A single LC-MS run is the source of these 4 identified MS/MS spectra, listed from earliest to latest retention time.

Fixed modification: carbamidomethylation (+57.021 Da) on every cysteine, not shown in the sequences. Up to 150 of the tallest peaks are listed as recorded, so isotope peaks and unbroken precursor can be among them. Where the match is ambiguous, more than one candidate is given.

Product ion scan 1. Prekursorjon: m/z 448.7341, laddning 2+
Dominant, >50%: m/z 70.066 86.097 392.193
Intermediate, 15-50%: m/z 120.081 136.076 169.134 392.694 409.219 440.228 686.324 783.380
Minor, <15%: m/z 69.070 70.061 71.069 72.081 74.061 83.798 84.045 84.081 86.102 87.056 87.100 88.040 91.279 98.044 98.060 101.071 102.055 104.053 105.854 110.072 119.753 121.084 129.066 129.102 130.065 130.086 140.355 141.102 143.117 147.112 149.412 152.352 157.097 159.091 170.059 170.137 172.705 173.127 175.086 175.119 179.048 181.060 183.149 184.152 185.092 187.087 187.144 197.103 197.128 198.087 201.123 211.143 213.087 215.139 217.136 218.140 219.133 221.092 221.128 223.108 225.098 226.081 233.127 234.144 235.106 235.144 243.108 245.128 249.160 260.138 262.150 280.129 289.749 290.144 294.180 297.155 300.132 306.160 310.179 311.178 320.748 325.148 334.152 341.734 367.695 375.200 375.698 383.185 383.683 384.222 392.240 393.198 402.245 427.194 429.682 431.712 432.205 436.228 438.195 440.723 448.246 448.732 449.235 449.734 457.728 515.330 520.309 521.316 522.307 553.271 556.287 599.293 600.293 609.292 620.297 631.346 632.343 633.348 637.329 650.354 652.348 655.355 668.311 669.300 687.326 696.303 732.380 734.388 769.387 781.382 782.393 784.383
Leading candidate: IPSYNFR - 90%
Mass error: -1.7 ppm | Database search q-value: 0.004 | Source protein: Complex 1 LYR protein domain-containing protein (PSYICH_LOCUS2583, A0A9P0CKH9) | Residues the ladder does not order: N5-F6
Fragment ions: 175.12 = y1+ | 436.23 = y3+ | 599.29 = y4+ | 686.32 = y5+ | 783.38 = y6+ | 392.19 = y6++ | 211.14 = b2+ | 668.31 = y5-H2O+ | 669.30 = y5-NH3+ | 383.19 = y6-H2O++ | 183.15 = a2+ | 440.23 = p-NH3++ | 448.73 = p++ | 157.10 = int(PS-CO) | 185.09 = int(PS) | 70.07 = imm(P) | 86.10 = imm(L/I) | 87.06 = imm(N) | 120.08 = imm(F) | 136.08 = imm(Y) | 71.07 = imm(P) iso1 | 87.10 = imm(L/I) iso1 | 121.08 = imm(F) iso1 | 184.15 = a2+ iso1 | 383.68 = y6-H2O++ iso1 | 392.69 = y6++ iso1 | 393.20 = y6++ iso2 | 600.29 = y4+ iso1 | 687.33 = y5+ iso1 | 784.38 = y6+ iso1

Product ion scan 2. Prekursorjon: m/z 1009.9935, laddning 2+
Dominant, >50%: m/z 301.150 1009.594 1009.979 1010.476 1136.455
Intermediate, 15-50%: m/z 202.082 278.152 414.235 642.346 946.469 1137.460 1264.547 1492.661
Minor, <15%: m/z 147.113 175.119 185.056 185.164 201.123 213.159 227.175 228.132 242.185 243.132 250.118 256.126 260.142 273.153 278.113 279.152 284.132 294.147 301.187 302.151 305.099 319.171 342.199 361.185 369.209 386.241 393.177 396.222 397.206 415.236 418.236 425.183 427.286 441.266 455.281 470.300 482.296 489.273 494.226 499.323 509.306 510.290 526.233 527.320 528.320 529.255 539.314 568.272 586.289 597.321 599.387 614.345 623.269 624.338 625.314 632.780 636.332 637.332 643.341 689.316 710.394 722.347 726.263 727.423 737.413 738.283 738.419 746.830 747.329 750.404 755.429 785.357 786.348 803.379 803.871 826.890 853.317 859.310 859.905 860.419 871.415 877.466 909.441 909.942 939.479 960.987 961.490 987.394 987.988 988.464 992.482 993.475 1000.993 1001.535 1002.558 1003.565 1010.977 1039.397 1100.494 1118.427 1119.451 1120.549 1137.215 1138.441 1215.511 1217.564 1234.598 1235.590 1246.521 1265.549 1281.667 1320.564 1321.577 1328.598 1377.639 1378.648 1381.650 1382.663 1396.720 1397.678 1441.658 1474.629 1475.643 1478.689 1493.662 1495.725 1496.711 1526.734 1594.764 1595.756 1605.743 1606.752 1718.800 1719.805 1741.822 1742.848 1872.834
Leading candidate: SNVILDIKPWDDETDMK - 99%
Mass error: +2.9 ppm | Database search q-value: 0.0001 | Source protein: Elongation factor 1-delta (PSYICH_LOCUS4409, A0A9P0CMZ4) | Residues the ladder does not order: S1-N2
Fragment ions: 147.11 = y1+ | 278.15 = y2+ | 393.18 = y3+ | 494.23 = y4+ | 623.27 = y5+ | 738.28 = y6+ | 853.32 = y7+ | 1039.40 = y8+ | 1136.46 = y9+ | 1264.55 = y10+ | 632.78 = y10++ | 1377.64 = y11+ | 689.32 = y11++ | 1492.66 = y12+ | 746.83 = y12++ | 1605.74 = y13+ | 803.38 = y13++ | 1718.80 = y14+ | 859.91 = y14++ | 909.44 = y15++ | 202.08 = b2+ | 301.15 = b3+ | 414.24 = b4+ | 527.32 = b5+ | 642.35 = b6+ | 755.43 = b7+ | 1281.67 = b11+ | 1396.72 = b12+ | 1741.82 = b15+ | 871.42 = b15++ | 1872.83 = b16+ | 260.14 = y2-H2O+ | 1118.43 = y9-H2O+ | 1119.45 = y9-NH3+ | 1246.52 = y10-H2O+ | 1474.63 = y12-H2O+ | 185.06 = b2-NH3+ | 396.22 = b4-H2O+ | 397.21 = b4-NH3+ | 509.31 = b5-H2O+ | 510.29 = b5-NH3+ | 624.34 = b6-H2O+ | 625.31 = b6-NH3+ | 737.41 = b7-H2O+ | 273.15 = a3+ | 386.24 = a4+ | 499.32 = a5+ | 614.35 = a6+ | 1000.99 = p-H2O++ | 185.16 = int(VI-CO) | 213.16 = int(VI) | 227.18 = int(IL) | 242.19 = int(IK) | 342.20 = int(ILD) | 279.15 = y2+ iso1 | 302.15 = b3+ iso1 | 415.24 = b4+ iso1 | 528.32 = b5+ iso1 | 747.33 = y12++ iso1 | 909.94 = y15++ iso1 | 1137.46 = y9+ iso1 | 1265.55 = y10+ iso1 | 1378.65 = y11+ iso1 | 1475.64 = y12-H2O+ iso1 | 1493.66 = y12+ iso1 | 1606.75 = y13+ iso1 | 1719.81 = y14+ iso1

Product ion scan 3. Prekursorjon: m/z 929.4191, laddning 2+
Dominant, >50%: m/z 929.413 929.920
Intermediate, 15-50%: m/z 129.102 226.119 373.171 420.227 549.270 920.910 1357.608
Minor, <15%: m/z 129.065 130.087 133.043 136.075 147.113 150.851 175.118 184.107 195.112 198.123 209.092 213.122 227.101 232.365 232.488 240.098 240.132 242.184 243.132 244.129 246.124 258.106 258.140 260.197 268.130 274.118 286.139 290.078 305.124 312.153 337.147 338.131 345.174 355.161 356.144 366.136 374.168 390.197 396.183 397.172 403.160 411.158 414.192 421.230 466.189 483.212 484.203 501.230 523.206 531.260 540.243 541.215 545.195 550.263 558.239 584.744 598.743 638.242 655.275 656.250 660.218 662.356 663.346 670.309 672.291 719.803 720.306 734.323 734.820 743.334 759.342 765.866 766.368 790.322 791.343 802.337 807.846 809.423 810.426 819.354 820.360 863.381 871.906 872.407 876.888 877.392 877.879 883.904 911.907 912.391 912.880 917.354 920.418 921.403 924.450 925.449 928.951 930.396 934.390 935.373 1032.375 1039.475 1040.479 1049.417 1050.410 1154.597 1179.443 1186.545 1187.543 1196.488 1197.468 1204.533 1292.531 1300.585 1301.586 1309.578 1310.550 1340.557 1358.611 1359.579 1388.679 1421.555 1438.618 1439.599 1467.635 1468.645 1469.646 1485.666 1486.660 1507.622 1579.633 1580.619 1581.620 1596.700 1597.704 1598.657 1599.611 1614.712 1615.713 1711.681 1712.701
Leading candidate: DKEQGNFDDFLECLK - 99%
Mass error: -0.8 ppm | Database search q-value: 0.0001 | Source protein: Myosin light chain alkali (PSYICH_LOCUS12988, A0A9P0GK47) | Residues the ladder does not order: none
Fragment ions: 147.11 = y1+ | 260.20 = y2+ | 420.23 = y3+ | 549.27 = y4+ | 662.36 = y5+ | 809.42 = y6+ | 924.45 = y7+ | 1039.48 = y8+ | 1186.55 = y9+ | 1300.59 = y10+ | 1357.61 = y11+ | 1485.67 = y12+ | 743.33 = y12++ | 1614.71 = y13+ | 871.91 = y14++ | 244.13 = b2+ | 373.17 = b3+ | 501.23 = b4+ | 672.29 = b6+ | 934.39 = b8+ | 1049.42 = b9+ | 1196.49 = b10+ | 598.74 = b10++ | 1309.58 = b11+ | 1438.62 = b12+ | 719.80 = b12++ | 129.10 = y1-H2O+ | 130.09 = y1-NH3+ | 242.18 = y2-H2O+ | 531.26 = y4-H2O+ | 670.31 = y11-H2O++ | 1468.65 = y12-NH3+ | 1596.70 = y13-H2O+ | 226.12 = b2-H2O+ | 227.10 = b2-NH3+ | 355.16 = b3-H2O+ | 356.14 = b3-NH3+ | 484.20 = b4-NH3+ | 540.24 = b5-H2O+ | 802.34 = b7-NH3+ | 917.35 = b8-NH3+ | 1292.53 = b11-NH3+ | 345.17 = a3+ | 920.42 = p-H2O++ | 920.91 = p-NH3++ | 240.10 = int(EQ-H2O) | 243.13 = int(LE) | 258.11 = int(EQ) | 290.08 = int(EC) | 133.04 = imm(C(cam)) | 421.23 = y3+ iso1 | 720.31 = b12++ iso1 | 810.43 = y6+ iso1 | 872.41 = y14++ iso1 | 921.40 = p-NH3++ iso1 | 925.45 = y7+ iso1 | 1040.48 = y8+ iso1 | 1187.54 = y9+ iso1 | 1301.59 = y10+ iso1 | 1358.61 = y11+ iso1 | 1469.65 = y12-NH3+ iso1 | 1486.66 = y12+ iso1 | 1597.70 = y13-H2O+ iso1 | 1615.71 = y13+ iso1

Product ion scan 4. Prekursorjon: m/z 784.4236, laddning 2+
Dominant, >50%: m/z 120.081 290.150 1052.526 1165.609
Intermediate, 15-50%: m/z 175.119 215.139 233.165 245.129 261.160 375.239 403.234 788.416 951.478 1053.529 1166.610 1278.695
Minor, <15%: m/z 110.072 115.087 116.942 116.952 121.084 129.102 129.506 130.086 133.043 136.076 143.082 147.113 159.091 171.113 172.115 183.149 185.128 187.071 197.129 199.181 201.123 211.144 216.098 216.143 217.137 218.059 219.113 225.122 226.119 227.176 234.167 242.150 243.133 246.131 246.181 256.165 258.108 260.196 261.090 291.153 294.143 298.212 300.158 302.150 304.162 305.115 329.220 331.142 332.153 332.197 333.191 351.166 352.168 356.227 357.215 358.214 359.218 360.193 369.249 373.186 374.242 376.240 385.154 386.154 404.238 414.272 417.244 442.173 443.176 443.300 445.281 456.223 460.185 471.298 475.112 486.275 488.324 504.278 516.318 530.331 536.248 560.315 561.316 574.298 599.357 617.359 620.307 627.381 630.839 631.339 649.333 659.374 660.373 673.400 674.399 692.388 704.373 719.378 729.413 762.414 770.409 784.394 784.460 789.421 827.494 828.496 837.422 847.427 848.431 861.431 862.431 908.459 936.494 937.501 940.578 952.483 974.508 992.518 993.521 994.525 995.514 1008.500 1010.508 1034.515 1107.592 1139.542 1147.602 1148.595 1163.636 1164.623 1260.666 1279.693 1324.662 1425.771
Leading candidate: AAFLLTYEELLER - 99%
Mass error: +2.1 ppm | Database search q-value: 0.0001 | Source protein: Inter-alpha-trypsin inhibitor heavy chain H4-like (PSYICH_LOCUS13579, A0A9P0D302) | Residues the ladder does not order: none
Fragment ions: 175.12 = y1+ | 304.16 = y2+ | 417.24 = y3+ | 530.33 = y4+ | 659.37 = y5+ | 788.42 = y6+ | 951.48 = y7+ | 1052.53 = y8+ | 1165.61 = y9+ | 1278.70 = y10+ | 1425.77 = y11+ | 143.08 = b2+ | 290.15 = b3+ | 403.23 = b4+ | 516.32 = b5+ | 770.41 = y6-H2O+ | 1034.52 = y8-H2O+ | 1147.60 = y9-H2O+ | 574.30 = y9-H2O++ | 630.84 = y10-H2O++ | 631.34 = y10-NH3++ | 704.37 = y11-H2O++ | 599.36 = b6-H2O+ | 762.41 = b7-H2O+ | 115.09 = a2+ | 375.24 = a4+ | 488.32 = a5+ | 197.13 = int(LT-H2O) | 199.18 = int(LL-CO) | 215.14 = int(LT) | 219.11 = int(AF) | 227.18 = int(LL) | 233.17 = int(FL-CO) | 261.16 = int(FL) | 332.20 = int(AFL) | 445.28 = int(AFLL) | 120.08 = imm(F) | 136.08 = imm(Y) | 121.08 = imm(F) iso1 | 216.14 = int(LT) iso1 | 234.17 = int(FL-CO) iso1 | 291.15 = b3+ iso1 | 376.24 = a4+ iso1 | 404.24 = b4+ iso1 | 660.37 = y5+ iso1 | 789.42 = y6+ iso1 | 952.48 = y7+ iso1 | 1053.53 = y8+ iso1 | 1166.61 = y9+ iso1 | 1279.69 = y10+ iso1
Likely co-fragmented peptide: EICGLGFDLWQVK, 2+, precursor 782.90. Ions: 147.11 = y1+ | 243.13 = b2+ | 246.18 = y2+ | 374.24 = y3+ | 460.19 = b4+ | 560.32 = y4+ | 673.40 = y5+ | 992.52 = y8+

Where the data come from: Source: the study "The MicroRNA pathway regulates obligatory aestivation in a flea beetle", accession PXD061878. Organism of origin: Psylliodes chrysocephalus. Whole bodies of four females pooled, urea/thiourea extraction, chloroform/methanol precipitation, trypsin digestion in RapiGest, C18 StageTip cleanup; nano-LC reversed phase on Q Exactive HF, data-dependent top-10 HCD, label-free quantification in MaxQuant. Cleaved with trypsin. The technique used to fragment the peptides was HCD.